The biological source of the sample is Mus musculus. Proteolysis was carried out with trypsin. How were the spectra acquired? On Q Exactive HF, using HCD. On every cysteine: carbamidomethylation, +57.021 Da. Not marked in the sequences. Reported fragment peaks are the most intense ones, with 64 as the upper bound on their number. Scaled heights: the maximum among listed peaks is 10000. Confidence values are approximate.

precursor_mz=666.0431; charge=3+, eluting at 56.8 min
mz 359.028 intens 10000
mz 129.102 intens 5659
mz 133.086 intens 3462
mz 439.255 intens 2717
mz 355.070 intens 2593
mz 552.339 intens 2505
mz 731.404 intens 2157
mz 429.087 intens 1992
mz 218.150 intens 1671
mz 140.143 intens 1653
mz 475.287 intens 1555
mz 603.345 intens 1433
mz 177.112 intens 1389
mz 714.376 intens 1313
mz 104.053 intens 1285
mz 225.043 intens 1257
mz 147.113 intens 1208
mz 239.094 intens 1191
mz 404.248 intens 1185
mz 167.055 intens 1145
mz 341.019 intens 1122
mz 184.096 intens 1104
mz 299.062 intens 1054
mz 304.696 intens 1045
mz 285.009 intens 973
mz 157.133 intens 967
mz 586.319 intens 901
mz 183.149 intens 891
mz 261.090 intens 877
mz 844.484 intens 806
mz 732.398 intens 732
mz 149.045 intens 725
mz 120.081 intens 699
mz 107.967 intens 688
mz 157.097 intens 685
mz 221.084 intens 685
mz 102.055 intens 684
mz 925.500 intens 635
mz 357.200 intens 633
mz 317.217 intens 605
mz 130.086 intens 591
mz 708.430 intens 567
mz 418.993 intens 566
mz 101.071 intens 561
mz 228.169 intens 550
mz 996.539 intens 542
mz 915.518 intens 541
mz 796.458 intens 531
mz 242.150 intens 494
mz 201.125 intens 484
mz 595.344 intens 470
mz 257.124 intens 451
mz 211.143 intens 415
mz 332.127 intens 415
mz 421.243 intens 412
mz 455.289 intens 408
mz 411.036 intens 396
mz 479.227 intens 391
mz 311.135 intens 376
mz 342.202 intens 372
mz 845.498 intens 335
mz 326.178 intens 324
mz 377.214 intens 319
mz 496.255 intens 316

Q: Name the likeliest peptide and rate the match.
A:
  GVPIK(succ)IIMEAIQQASVAK (90%)

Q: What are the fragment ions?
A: 147.113 y1, 218.150 y2, 317.217 y3, 404.248 y4, 475.287 y5, 603.345 y6, 731.404 y7, 844.484 y8, 915.518 y9, 157.097 b2, 595.344 b5, 708.430 b6, 925.500 b17++, 130.086 y1-NH3, 201.125 y2-NH3, 586.319 y6-NH3, 714.376 y7-NH3, 357.200 y7-H2O++, 129.102 a2, 332.127 internal MEA, 439.255 internal PIK(succ), 455.289 internal IK(succ)I, 552.339 internal PIK(succ)I, 796.458 internal PIK(succ)IIM, 101.071 imm Q, 102.055 imm E, 104.053 imm M

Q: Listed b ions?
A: b2, b5, b6 and b17.

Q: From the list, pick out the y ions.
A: y1, y2, y3, y4, y5, y6, y7, y8 and y9.

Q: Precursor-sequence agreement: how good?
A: The error is 0.0 ppm, given a calculated m/z of 666.0431.

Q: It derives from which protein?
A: Polyribonucleotide nucleotidyltransferase 1, mitochondrial (Pnpt1, Q8K1R3), residues 565 to 582.